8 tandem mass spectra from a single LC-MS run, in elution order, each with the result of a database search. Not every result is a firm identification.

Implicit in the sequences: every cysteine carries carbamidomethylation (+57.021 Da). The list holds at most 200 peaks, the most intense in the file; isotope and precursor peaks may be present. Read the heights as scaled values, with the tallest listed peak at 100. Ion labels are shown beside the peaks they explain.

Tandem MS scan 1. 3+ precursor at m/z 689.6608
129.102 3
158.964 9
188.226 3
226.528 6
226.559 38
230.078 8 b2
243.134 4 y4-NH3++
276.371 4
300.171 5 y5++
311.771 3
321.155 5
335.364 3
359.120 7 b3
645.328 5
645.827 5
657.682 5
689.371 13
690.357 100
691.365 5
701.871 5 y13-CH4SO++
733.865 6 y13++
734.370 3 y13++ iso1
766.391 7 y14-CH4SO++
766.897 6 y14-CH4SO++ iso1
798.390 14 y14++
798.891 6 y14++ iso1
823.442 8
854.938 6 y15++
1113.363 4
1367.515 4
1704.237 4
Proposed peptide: DNEIEIGM(ox)GIHNEPGNRR
Conf.: strong, 90%

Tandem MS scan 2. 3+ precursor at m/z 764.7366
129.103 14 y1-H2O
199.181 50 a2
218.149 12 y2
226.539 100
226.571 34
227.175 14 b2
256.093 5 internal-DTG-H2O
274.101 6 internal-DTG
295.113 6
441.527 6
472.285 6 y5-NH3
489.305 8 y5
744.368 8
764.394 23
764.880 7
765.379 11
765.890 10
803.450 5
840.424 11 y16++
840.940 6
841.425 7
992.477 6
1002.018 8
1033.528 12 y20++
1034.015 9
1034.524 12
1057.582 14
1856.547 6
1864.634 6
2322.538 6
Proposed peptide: LIDTGIGMTKADM(ox)VNNLGTIAK
Conf.: very weak, 30%
Also possible: LIDTGIGM(ox)TKADMVNNLGTIAK, very weak, 15%; IIDTGIGM(ox)TKADMVNNLGTIAK, very weak, 15%

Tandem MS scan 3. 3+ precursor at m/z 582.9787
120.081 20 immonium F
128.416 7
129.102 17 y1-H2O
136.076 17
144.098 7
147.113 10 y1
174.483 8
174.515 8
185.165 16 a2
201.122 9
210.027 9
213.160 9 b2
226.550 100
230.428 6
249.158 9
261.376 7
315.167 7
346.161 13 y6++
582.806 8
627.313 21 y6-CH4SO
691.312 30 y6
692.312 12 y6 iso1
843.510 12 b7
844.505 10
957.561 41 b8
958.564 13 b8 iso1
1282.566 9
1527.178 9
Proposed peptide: VLIRVDFNVPM(ox)QDGK
Conf.: strong, 90%

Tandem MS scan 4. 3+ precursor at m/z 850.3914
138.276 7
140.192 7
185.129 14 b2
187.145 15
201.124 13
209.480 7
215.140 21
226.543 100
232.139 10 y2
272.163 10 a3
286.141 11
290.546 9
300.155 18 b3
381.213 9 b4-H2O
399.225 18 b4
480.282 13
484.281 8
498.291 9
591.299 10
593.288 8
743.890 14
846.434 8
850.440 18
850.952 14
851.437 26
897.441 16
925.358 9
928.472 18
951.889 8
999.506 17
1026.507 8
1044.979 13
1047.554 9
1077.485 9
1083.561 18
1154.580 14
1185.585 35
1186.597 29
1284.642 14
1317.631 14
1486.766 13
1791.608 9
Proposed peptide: IADVALAYAAAGAHCVAPSDM(ox)MDGR
Conf.: very weak, 30%
Also possible: IADVALAYAAAGAHCVAPSDMM(ox)DGR, very weak, 30%
The fragments leave the site open.

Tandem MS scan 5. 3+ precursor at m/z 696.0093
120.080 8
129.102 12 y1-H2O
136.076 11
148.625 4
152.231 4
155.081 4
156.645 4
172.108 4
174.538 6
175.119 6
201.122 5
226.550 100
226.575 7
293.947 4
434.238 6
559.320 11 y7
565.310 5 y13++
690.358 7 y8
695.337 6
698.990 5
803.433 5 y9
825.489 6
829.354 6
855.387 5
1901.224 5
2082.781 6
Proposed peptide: GAPGMPEM(ox)LGPTGALMGAGLGGK
Conf.: very weak, 30%
Also possible: GAPGM(ox)PEMLGPTGALMGAGLGGK, very weak, 25%
The fragments leave the site open.

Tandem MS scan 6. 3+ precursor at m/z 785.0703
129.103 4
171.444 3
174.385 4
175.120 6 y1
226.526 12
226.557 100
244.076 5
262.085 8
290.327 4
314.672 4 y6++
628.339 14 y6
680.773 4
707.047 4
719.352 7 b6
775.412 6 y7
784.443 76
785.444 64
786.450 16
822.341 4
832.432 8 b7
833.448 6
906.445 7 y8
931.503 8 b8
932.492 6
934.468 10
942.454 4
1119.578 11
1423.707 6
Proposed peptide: RDLYGNIVLSGGTTMFPGIADR
Conf.: strong, 90%

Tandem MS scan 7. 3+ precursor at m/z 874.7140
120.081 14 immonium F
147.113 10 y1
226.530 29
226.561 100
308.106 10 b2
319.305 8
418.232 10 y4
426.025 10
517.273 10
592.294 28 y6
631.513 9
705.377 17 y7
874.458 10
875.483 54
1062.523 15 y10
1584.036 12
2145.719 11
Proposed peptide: FCFEGMEESGSEGLDELISSEAAK
Conf.: strong, 90%

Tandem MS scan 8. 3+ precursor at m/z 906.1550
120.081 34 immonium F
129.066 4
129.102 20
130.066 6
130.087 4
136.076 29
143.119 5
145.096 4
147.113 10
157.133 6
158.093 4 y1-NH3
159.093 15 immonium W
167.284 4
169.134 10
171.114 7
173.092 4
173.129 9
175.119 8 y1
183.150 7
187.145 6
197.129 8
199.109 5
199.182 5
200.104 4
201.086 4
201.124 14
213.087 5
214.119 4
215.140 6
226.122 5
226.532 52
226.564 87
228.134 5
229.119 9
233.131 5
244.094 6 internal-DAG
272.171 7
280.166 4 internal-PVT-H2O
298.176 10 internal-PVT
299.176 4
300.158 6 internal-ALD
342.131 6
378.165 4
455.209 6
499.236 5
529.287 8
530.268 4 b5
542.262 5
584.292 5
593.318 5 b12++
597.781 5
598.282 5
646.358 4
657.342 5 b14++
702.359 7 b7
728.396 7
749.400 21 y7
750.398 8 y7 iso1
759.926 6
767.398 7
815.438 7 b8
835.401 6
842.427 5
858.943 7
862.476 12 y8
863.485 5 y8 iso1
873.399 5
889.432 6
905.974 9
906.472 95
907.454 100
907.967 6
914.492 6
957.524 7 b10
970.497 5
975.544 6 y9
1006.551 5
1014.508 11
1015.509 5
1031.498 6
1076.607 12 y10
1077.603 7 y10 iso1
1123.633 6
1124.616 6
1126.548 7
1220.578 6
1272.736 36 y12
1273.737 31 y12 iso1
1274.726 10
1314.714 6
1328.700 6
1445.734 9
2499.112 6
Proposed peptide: GTGKWTAIAALDAGMPVTLIGEAVFAR
Conf.: strong, 90%

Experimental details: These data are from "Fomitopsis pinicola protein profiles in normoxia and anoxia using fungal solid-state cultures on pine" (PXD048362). The analysed material came from Fomitopsis pinicola. Shotgun proteomics compared the brown-rot fungus Fomitopsis pinicola grown in solid-state culture on pine wood under normoxia (air) and anoxia (nitrogen). The aim was to characterise the molecular changes, including wood-degrading enzymes, induced by each atmosphere. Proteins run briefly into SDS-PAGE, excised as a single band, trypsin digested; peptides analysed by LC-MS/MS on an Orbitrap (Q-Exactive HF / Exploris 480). Digestion protease: trypsin. Spectra from Orbitrap Exploris 480.